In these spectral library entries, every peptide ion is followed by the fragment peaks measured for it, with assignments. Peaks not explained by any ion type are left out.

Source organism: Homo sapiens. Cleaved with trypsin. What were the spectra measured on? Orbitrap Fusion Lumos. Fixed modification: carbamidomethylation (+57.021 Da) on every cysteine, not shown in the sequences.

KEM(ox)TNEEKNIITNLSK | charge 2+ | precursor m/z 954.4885
129.103 11 y1-H2O
216.098 10 internal TN
234.146 24 y2
240.135 8 b2-H2O
329.183 6 internal ITN
347.231 11 y3
461.276 15 y4
562.322 42 y5
675.409 20 y6
772.878 6 b13-NH3²⁺
781.388 6 b13²⁺
793.922 10 y14-CH4SO²⁺
825.926 11 y14²⁺
829.414 7 b14-NH3²⁺
858.448 7 y15-CH4SO²⁺
878.361 7 b7
881.438 7 b15²⁺
890.448 12 y15²⁺
902.538 14 y8
922.497 100 p-CH4SO²⁺
945.495 20 p-H2O²⁺
945.985 36 p-NH3²⁺
1006.460 7 b8
1030.634 10 y9
1103.481 5 b9-NH3
1159.675 8 y10
1169.583 9 b10-CH4SO
1233.580 8 b10
1282.667 13 b11-CH4SO
1288.718 6 y11
1346.661 13 b11
1383.711 6 b12-CH4SO
1402.757 5 y12
1403.751 5 y12 isotope
How sure: almost certain

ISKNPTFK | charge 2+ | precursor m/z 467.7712
120.081 4 imm. F
129.103 50 y1-H2O
130.087 11 y1-NH3
147.113 17 y1
173.129 21 a2
198.124 5 internal SK-H2O
201.124 13 b2
216.135 19 internal SK
294.182 16 y2
330.180 9 internal SKN
359.203 5 y6-NH3²⁺
367.716 19 y6²⁺
395.234 7 y3
411.232 37 y7²⁺
443.265 9 b4
474.274 8 y4-H2O
492.285 50 y4
588.315 11 y5-H2O
589.306 9 y5-NH3
606.328 41 y5
734.423 32 y6
803.446 9 y7-H2O
804.436 7 y7-NH3
821.457 100 y7
How sure: almost certain

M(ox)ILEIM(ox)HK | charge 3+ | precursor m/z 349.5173
102.055 22 imm. E
110.072 100 imm. H
129.103 31 y1-H2O
130.087 28 y1-NH3
147.113 35 y1
197.129 36 b2-CH4SO
233.133 46 a2
261.128 20 b2
266.163 56 y2-H2O
284.173 99 y2
310.214 50 b3-CH4SO
328.168 29 y5-H2O²⁺
367.211 79 y3-CH4SO
431.209 38 y3
439.258 83 b4-CH4SO
480.295 35 y4-CH4SO
544.294 34 y4
552.341 22 b5-CH4SO
609.338 37 y5-CH4SO
673.338 33 y5
How sure: almost certain